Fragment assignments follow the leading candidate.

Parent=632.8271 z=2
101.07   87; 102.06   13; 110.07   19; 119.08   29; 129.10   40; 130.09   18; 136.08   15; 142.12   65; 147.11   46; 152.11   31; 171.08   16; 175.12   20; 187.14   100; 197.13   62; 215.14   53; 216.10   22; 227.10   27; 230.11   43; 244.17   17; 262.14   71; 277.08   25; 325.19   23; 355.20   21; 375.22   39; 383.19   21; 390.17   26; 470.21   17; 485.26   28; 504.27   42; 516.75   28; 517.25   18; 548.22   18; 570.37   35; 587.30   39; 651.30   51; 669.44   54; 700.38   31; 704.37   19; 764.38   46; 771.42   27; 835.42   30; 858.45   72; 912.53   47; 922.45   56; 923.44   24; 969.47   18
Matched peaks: y1 +K 147.11, y2 +D 262.14, y3 +I 375.22, y4 +E 504.27, y5 +M(+15.99) 651.30, y6 +I 764.38, y7 +A 835.42, y8 +S 922.45, b2 +LT 215.14, y1-H2O 129.10, y1-NH3 130.09, y5-CH4SO 587.30, y7-CH4SO 771.42, y8-CH4SO 858.45, y9-H2O++ 516.75, y9-NH3++ 517.25, b2-H2O 197.13, a2 187.14, int. QS 216.10, int. TQ 230.11, int. M(+15.99)E 277.08, int. IM(+15.99)E 390.17, imm. Q 101.07, imm. E 102.06
Leading candidate: LTQSAIM(+15.99)EIDK (0.99)
Calculated mass: 1263.6381 Da; Precursor mass error: +1.3 ppm; Intensity explained: 64%; Backbone bonds with an ion: 9 of 10; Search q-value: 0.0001; Protein match: Ribonuclease R (rnr, A0A0H2UPW1); Position in protein: 341-351; Taxon: Streptococcus pneumoniae; Measured neutral mass: 1263.640 Da

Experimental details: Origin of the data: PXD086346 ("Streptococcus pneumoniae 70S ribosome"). organism=Streptococcus pneumoniae TIGR4. Recorded for this sample: strain: TIGR4; material: purified 70S ribosome; extract: in-gel trypsin digest, three gel slices. Enzymatic digestion was performed using trypsin. Acquisition was done on Q Exactive HF.